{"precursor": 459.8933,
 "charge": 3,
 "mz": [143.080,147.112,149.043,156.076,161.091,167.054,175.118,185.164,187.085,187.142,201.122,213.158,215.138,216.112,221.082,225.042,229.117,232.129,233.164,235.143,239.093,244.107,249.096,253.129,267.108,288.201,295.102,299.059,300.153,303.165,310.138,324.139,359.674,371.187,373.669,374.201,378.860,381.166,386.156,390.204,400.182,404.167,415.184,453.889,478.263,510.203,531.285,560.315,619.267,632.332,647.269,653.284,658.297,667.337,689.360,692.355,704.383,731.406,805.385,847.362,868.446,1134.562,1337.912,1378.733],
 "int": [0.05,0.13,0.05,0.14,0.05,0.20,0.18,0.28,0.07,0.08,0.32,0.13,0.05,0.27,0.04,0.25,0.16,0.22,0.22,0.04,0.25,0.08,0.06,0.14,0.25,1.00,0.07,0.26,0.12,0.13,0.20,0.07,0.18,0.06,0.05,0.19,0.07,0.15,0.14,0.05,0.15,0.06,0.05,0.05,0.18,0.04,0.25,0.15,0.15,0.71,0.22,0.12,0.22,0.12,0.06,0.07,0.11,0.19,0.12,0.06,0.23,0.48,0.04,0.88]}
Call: GWHEHVTQDLR [0.99]
Modifications: none
Theoretical neutral mass: 1376.6585 Da
Mass error: -0.3 ppm
Explained intensity: 38%
Bond coverage: 8 of 10
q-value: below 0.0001
Protein match: CREB-binding protein (CREBBP, Q92793)
Measured neutral mass: 1376.658 Da
Annotation: y2 at 288.20, y5 at 632.33, y9 at 1134.56, a2 at 216.11, y4 at 531.29, b5 at 647.27, y6 at 731.41, y1 at 175.12, a5 at 619.27, b3 at 381.17, int(HEH-H2O) at 386.16, b2 at 244.11, y9^3 at 378.86, b5^2 at 324.14, int(HEH) at 404.17, precursor-H2O^3 at 453.89, b6^2 at 373.67, b7-H2O^2 at 415.18, b4 at 510.20

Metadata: Taxon: Homo sapiens. Sample conditions: strain: HCT116; material: cells; treatment: doxorubicin and biotin; dose: doxorubicin 1 µM; biotin 50 µM; time: 24 h; medium: McCoy's 5A with dialyzed FBS; extract: streptavidin enrichment of biotinylated proteins. The proteins were cleaved with trypsin. Data acquired on Q Exactive. Fragments with a clear isotope pattern were recalculated as singly charged ions.